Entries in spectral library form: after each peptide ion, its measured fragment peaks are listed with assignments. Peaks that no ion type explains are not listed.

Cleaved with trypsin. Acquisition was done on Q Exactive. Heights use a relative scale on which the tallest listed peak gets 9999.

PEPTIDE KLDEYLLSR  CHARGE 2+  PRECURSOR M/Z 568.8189
(136.076 2163) <immonium Y>
(158.093 782) <y1-NH3>
(175.119 2952) <y1>
(214.191 363) <a2>
(224.176 763) <b2-H2O>
(225.160 960) <b2-NH3>
(242.186 1418) <b2>
(245.128 1320) <y2-NH3>
(262.149 841) <y2>
(340.190 646) <b3-NH3>
(357.214 683) <b3>
(358.211 741) <y3-NH3>
(375.237 1191) <y3>
(408.138 671) <internal DEY>
(488.320 1553) <y4>
(651.383 2884) <y5>
(780.427 4098) <y6>
(895.453 9999) <y7>
(1008.537 6661) <y8>
Reliability: confident

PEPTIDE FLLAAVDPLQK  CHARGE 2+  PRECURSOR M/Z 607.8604
(120.081 9999) <immonium F>
(129.102 1999) <y1-H2O>
(130.086 954) <y1-NH3>
(147.113 1435) <y1>
(157.134 2303) <internal LA-CO>
(183.149 878) <internal PL-CO>
(185.128 2910) <internal LA>
(199.180 651) <internal LL-CO>
(211.144 710) <internal PL>
(227.176 423) <internal LL>
(233.165 7079) <a2>
(256.164 594) <internal LAA>
(257.161 535) <y2-H2O>
(258.144 701) <y2-NH3>
(261.160 4475) <b2>
(275.170 870) <y2>
(339.204 1064) <internal PLQ>
(374.243 622) <b3>
(388.257 413) <y3>
(468.281 352) <y4-NH3>
(485.309 4895) <y4>
(600.333 776) <y5>
(699.409 710) <y6>
(770.442 1373) <y7>
(841.478 1671) <y8>
(954.565 1233) <y9>
Reliability: confident

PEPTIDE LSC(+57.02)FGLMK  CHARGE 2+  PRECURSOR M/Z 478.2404
(120.081 9999) <immonium F>
(129.102 4314) <y1-H2O>
(130.086 2126) <y1-NH3>
(133.043 2700) <immonium C(cam)>
(143.118 255) <internal GL-CO>
(147.113 3657) <y1>
(171.112 236) <internal GL>
(173.129 4655) <a2>
(201.123 1717) <b2>
(205.097 465) <internal FG>
(248.070 1007) <internal SC(+57.02)>
(260.142 438) <y2-H2O>
(278.153 3823) <y2>
(280.112 1111) <internal C(+57.02)F-CO>
(308.104 812) <internal C(+57.02)F>
(318.181 1514) <internal FGL>
(343.141 744) <b3-H2O>
(365.126 3203) <internal C(+57.02)FG>
(391.239 820) <y3>
(448.259 3076) <y4>
(452.161 1272) <internal SC(+57.02)FG>
(537.250 1045) <a5>
(547.236 648) <b5-H2O>
(565.248 1005) <b5>
(595.327 2517) <y5>
(755.358 2741) <y6>
(824.379 260) <y7-H2O>
(842.391 4741) <y7>
Reliability: confident

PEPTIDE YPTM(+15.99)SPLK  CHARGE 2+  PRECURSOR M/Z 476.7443
(129.103 2104) <y1-H2O>
(130.086 1650) <y1-NH3>
(136.076 9999) <immonium Y>
(147.113 2250) <y1>
(171.113 440) <internal PT-CO>
(183.149 103) <internal PL-CO>
(199.108 556) <internal PT>
(211.144 207) <internal PL>
(233.129 1091) <a2>
(249.092 100) <internal TM(+15.99)>
(260.198 295) <y2>
(261.123 350) <b2>
(298.175 103) <internal SPL>
(357.249 1236) <y3>
(363.213 109) <y7-CH4SO^2>
(395.212 279) <y7^2>
(433.177 531) <internal PTM(+15.99)S>
(444.281 666) <y4>
(445.214 104) <internal M(+15.99)SPL>
(527.320 356) <y5-CH4SO>
(530.228 103) <internal PTM(+15.99)SP>
(591.320 565) <y5>
(628.365 1156) <y6-CH4SO>
(643.310 273) <internal PTM(+15.99)SPL>
(674.353 237) <y6-H2O>
(692.365 1803) <y6>
(725.419 1225) <y7-CH4SO>
(771.408 102) <y7-H2O>
(789.418 1366) <y7>
Reliability: confident

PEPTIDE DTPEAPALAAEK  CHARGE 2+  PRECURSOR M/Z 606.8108
(129.103 7312) <y1-H2O>
(130.087 4917) <y1-NH3>
(147.113 6423) <y1>
(189.087 4175) <a2>
(217.082 1748) <b2>
(240.134 1372) <internal APA>
(258.145 1317) <y2-H2O>
(282.181 1048) <internal PAL>
(296.124 809) <b3-H2O>
(298.140 6865) <internal PEA>
(347.191 1483) <y3>
(353.219 2120) <internal APAL>
(418.230 2431) <y4>
(424.257 1350) <internal PALAA>
(425.162 624) <b4-H2O>
(466.234 579) <internal PEAPA>
(498.772 2674) <y10^2>
(531.316 1039) <y5>
(553.300 1110) <internal PALAAE>
(602.354 857) <y6>
(699.404 9999) <y7>
(770.442 7681) <y8>
(881.476 622) <y9-H2O>
(899.485 3410) <y9>
(996.537 2653) <y10>
Reliability: confident